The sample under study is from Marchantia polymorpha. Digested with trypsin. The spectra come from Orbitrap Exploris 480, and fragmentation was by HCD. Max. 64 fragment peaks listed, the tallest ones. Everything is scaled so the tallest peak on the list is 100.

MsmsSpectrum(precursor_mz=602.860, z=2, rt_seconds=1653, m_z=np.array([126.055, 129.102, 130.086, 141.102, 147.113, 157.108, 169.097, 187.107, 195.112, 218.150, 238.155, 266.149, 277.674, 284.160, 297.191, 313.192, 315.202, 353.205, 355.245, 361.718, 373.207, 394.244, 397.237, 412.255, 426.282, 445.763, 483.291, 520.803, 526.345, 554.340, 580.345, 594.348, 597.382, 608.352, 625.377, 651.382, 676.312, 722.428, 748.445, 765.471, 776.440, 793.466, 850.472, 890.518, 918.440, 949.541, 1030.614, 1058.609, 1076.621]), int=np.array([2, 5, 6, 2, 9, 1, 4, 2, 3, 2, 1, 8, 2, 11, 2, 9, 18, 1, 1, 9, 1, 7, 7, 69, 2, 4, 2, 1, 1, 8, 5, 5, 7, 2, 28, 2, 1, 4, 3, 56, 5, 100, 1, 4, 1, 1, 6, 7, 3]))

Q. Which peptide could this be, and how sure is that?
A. RVVAQAPAPPAK - firm

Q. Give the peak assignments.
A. y1-H2O 129.102, y1-NH3 130.086, internal-AP-CO 141.102, y1 147.113, internal-AP 169.097, internal-PP 195.112, y2 218.150, internal-PAP 266.149, y3-H2O 297.191, b6++ 313.192, y3 315.202, b7-NH3++ 353.205, b3 355.245, b7++ 361.718, y4-H2O 394.244, b8++ 397.237, y4 412.255, b4 426.282, b9++ 445.763, y5 483.291, b11-H2O++ 520.803, a5 526.345, b5 554.340, y6 580.345, precursor-NH3++ 594.348, a6 597.382, b6-NH3 608.352, b6 625.377, y7 651.382, b7 722.428, a8 765.471, b8-NH3 776.440, b8 793.466, y9 850.472, b9 890.518, y10 949.541, a11 1030.614, b11 1058.609

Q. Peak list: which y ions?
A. y1, y2, y3, y4, y5, y6, y7, y9 and y10.

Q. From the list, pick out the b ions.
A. b3, b4, b5, b6, b7, b8, b9 and b11.